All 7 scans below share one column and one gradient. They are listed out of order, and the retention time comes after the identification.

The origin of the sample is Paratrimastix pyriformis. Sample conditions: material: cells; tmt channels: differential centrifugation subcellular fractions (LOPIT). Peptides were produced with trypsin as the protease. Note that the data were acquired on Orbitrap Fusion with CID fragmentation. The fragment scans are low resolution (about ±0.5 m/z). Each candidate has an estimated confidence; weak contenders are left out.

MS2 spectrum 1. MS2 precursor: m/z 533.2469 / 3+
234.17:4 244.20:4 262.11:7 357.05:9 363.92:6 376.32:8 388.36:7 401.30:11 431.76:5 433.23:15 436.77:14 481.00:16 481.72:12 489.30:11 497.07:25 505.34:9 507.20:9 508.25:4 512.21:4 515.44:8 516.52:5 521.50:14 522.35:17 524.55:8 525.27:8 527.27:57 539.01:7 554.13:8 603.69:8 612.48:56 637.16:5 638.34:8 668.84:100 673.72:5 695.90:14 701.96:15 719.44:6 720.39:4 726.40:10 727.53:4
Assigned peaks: a2 at 234.17, b2 at 262.11, y6 2+ at 388.36, y7 2+ at 431.76, y3-NH3 at 433.23, b8 2+ at 481.00, y8 2+ at 481.72, y4-H2O at 489.30, y4 at 507.20, b4 at 522.35, parent-H2O 3+ at 527.27, y9 2+ at 539.01, y10 2+ at 612.48, b5 at 637.16, y5 at 638.34, y11 2+ at 668.84, y12 2+ at 719.44
Proposed sequence: C(+57.02)TIFDVSHMGQFR
Confidence: near certain
Recorded at 98.4 min

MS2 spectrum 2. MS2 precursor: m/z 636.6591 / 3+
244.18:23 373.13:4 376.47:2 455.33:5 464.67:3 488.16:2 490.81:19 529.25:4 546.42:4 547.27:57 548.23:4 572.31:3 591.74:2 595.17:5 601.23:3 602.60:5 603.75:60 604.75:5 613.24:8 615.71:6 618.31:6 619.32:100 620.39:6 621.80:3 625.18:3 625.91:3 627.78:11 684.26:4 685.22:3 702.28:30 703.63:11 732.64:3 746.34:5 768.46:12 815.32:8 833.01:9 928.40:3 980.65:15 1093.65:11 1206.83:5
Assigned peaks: y2 at 244.18, y3 at 373.13, b7 2+ at 490.81, b8 2+ at 547.27, b9 2+ at 603.75, y5-H2O at 613.24, y6-H2O at 684.26, y6 at 702.28, b11 2+ at 703.63, b5 at 746.34, b12 2+ at 768.46, y7 at 815.32, b13 2+ at 833.01, y8 at 928.40, b7 at 980.65, b8 at 1093.65, b9 at 1206.83
Proposed sequence: (+229.16)-IGTNMYALLAEEEPQ
Confidence: near certain
Recorded at 152.1 min

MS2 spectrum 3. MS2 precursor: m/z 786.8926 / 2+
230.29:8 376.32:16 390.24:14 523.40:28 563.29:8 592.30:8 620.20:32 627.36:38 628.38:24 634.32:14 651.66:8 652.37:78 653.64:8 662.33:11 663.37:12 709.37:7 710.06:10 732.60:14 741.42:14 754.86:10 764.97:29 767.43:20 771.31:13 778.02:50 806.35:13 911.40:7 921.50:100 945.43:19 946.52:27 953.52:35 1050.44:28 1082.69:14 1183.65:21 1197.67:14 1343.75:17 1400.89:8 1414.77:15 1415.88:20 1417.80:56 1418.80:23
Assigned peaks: y1 at 376.32, b1 at 390.24, y2 at 523.40, b3 at 620.20, y3-H2O at 634.32, y3 at 652.37, y4 at 767.43, parent-H2O 2+ at 778.02, b4 at 806.35, b5 at 921.50, y5 at 953.52, b6 at 1050.44, y6 at 1082.69, y7 at 1183.65, b7 at 1197.67
Proposed sequence: (+229.16)-C(+57.02)TEWDEFK(+229.16)
Confidence: near certain
Recorded at 96.5 min

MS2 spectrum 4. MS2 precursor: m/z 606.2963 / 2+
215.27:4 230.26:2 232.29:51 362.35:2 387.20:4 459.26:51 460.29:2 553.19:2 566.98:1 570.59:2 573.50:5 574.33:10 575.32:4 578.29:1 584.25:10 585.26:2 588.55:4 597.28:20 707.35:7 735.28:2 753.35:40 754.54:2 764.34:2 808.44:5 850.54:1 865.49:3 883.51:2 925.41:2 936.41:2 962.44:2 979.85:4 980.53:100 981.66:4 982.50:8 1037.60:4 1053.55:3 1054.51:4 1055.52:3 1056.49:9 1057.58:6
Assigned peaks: y2-NH3 at 215.27, y2 at 232.29, y4-NH3 at 387.20, b3 at 459.26, b3 M+1 at 460.29, parent-H2O 2+ at 597.28, b5 at 707.35, y7 at 753.35, y7 M+1 at 754.54, b6 at 808.44, b7 at 865.49, b8-H2O at 962.44, b8 at 980.53, b8 M+1 at 981.66, b9 at 1037.60
Proposed sequence: (+229.16)-GGDFTTGDGR
Confidence: near certain
Recorded at 47.8 min

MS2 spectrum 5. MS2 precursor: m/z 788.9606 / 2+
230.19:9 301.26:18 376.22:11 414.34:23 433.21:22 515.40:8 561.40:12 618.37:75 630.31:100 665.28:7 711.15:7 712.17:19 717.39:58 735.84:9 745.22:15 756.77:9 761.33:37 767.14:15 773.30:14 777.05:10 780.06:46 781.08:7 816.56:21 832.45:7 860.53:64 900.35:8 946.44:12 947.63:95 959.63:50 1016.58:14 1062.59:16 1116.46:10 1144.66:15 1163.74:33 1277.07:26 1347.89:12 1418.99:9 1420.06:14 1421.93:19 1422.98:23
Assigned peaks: b1 at 301.26, y1 at 376.22, b2 at 414.34, y2 at 433.21, b3 at 515.40, y3 at 561.40, y4 at 618.37, b4 at 630.31, y5 at 717.39, b5 at 761.33, parent-H2O 2+ at 780.06, y6 at 816.56, a6 at 832.45, b6 at 860.53, y7 at 947.63, b7 at 959.63, b8 at 1016.58, y8 at 1062.59, b9 at 1144.66, y9 at 1163.74
Proposed sequence: (+229.16)-AITDMVVGQGK(+229.16)
Confidence: near certain
Recorded at 99.7 min

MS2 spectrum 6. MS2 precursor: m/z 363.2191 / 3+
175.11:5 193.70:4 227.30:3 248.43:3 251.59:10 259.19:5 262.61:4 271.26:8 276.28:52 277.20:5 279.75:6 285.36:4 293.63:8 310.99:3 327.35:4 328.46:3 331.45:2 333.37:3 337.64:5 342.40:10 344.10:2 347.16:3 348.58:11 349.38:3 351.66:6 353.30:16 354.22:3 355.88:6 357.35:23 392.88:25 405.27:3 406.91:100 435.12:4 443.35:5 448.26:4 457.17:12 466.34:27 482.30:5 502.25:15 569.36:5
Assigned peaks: y1 at 175.11, y4 2+ at 251.59, y2 at 276.28, b4 2+ at 342.40, parent-H2O 3+ at 357.35, y3 at 405.27, b5 2+ at 406.91, b6 2+ at 457.17, y4 at 502.25
Proposed sequence: (+229.16)-RLSPETR
Confidence: near certain
Recorded at 32.9 min

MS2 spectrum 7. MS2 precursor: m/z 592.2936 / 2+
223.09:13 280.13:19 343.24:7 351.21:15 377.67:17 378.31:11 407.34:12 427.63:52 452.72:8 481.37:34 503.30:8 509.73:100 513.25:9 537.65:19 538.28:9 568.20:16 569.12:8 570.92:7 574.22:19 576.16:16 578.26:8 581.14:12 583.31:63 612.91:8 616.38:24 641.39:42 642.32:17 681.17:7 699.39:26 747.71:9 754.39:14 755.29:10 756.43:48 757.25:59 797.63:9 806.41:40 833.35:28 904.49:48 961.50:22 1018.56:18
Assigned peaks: y2 at 223.09, y3 at 280.13, b1 at 343.24, y4 at 351.21, b2 at 503.30, y6 at 568.20, y6 M+1 at 569.12, parent-H2O 2+ at 583.31, b3 at 616.38, y7 at 681.17, b5 at 833.35, b6 at 904.49, b7 at 961.50, b8 at 1018.56
Proposed sequence: (+229.16)-IC(+57.02)IGC(+57.02)AGGF
Confidence: near certain
Recorded at 123.9 min